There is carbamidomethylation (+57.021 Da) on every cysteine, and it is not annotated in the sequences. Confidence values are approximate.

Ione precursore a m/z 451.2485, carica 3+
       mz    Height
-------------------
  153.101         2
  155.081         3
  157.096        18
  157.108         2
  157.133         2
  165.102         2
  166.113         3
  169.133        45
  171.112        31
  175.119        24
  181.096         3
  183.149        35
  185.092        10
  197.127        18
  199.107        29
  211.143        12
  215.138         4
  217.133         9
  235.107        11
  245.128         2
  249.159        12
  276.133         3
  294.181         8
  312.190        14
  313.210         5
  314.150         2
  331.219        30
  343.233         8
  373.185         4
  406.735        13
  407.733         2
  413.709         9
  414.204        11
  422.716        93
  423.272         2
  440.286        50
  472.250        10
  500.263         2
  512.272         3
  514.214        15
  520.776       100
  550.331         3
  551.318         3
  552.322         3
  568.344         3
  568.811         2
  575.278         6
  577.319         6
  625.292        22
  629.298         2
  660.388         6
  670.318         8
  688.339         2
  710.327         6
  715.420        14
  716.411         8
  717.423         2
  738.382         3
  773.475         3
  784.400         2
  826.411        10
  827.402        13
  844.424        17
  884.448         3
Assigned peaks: 175.119 = y1 +R | 331.219 = y2 +R | 166.113 = y2^2 | 844.424 = y7 | 422.716 = y7^2 | 472.250 = y8^2 +V | 520.776 = y9^2 +P | 577.319 = y10^2 +I | 199.107 = b2 +TP | 312.190 = b3 +I | 157.108 = y1-18 | 313.210 = y2-18 | 629.298 = y5-17 | 826.411 = y7-18 | 827.402 = y7-17 | 413.709 = y7-18^2 | 414.204 = y7-17^2 | 181.096 = b2-18 | 294.181 = b3-18 | 171.112 = a2 | 169.133 = int(PV-28) | 183.149 = int(PI-28) | 197.127 = int(PV) | 211.143 = int(PI) | 514.214 = int(PTEAD) | 670.318 = int(PTEADR)
Call: TPIPVPTEADRR 0.99
PTMs: none | Elemental formula: C58H98N18O19 | Monoisotopic mass: 1350.7256 Da | Intensity explained: 68% | Residues the ladder does not order: T1-P2, P6-D10

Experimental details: The sample comes from Pseudomonas aeruginosa PAO1. The sample: material: cells; medium: M9 minimal medium; time: 16 h (mid-log phase). The protease here was trypsin. The instrument in this experiment was Q Exactive.